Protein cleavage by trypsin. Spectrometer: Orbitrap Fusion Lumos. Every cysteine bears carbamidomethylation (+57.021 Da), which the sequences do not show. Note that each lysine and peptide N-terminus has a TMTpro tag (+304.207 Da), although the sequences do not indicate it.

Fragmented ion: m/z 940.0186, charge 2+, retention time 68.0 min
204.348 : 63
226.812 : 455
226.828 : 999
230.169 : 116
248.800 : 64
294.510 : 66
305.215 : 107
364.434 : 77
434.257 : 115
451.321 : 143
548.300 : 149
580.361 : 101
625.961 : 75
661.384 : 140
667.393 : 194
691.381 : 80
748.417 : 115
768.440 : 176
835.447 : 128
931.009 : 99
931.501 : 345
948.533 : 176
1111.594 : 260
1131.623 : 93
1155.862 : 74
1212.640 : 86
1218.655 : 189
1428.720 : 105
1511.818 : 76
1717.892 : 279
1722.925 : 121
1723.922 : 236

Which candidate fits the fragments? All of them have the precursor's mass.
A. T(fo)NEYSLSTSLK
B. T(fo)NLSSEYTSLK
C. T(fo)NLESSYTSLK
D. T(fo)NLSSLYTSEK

D fits best. Matched b and y ions by option: 4 for A, 9 for B, 6 for C and 16 for D.

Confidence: 0.90
Ion assignments:
305.22: tag ion
434.26: b(1)
451.32: y(1)
548.30: b(2)
580.36: y(2)
661.38: b(3)
667.39: y(3)
748.42: b(4)
768.44: y(4)
835.45: b(5)
931.01: parent-H2O^2+
931.50: y(5)
948.53: b(6)
1111.59: b(7)
1131.62: y(7)
1212.64: b(8)
1218.66: y(8)
1428.72: b(10)